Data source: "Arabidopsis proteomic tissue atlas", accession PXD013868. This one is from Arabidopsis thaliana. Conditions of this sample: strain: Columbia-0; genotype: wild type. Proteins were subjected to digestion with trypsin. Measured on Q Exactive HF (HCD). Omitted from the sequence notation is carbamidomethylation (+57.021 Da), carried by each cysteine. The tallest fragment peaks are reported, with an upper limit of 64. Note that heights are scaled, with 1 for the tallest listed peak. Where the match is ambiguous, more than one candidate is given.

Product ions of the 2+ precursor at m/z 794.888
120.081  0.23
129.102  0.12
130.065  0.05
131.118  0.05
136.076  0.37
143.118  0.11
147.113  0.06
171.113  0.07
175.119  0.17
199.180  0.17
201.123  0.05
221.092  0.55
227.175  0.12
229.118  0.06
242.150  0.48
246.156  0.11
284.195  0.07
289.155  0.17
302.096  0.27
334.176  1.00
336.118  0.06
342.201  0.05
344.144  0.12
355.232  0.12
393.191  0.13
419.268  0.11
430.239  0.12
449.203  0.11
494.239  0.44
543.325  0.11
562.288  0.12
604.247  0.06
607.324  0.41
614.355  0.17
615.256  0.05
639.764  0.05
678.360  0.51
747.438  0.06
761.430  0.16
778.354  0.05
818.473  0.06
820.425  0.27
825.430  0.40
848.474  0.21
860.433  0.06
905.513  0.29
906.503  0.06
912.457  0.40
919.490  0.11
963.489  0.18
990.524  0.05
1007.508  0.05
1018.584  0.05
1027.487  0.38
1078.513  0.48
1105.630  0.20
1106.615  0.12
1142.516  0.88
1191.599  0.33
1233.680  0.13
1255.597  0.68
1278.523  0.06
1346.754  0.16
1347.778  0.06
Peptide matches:
1. YGILDDSFALTM[Oxidation]AR [very high, 99%]
Theoretical neutral mass: 1587.7603 Da | Matched intensity: 69% | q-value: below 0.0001 | Neutral mass: 1587.761 Da | Residues the ladder does not order: Y1-G2
Assignments: 120.081 imm. F; 136.076 imm. Y; 143.118 internal-GI-CO; 171.113 internal-GI; 175.119 y1; 199.180 internal-IL-CO; 201.123 internal-LD-CO; 221.092 b2; 227.175 internal-IL; 229.118 internal-LD; 246.156 y2; 284.195 internal-GIL; 334.176 b3; 342.201 internal-ILD; 344.144 internal-LDD; 393.191 y3; 430.239 y4-CH4SO; 494.239 y4; 543.325 y5-CH4SO; 562.288 b5; 607.324 y5; 678.360 y6; 761.430 y7-CH4SO; 825.430 y7; 912.457 y8; 963.489 y9-CH4SO; 1027.487 y9; 1078.513 y10-CH4SO; 1142.516 y10; 1191.599 y11-CH4SO; 1255.597 y11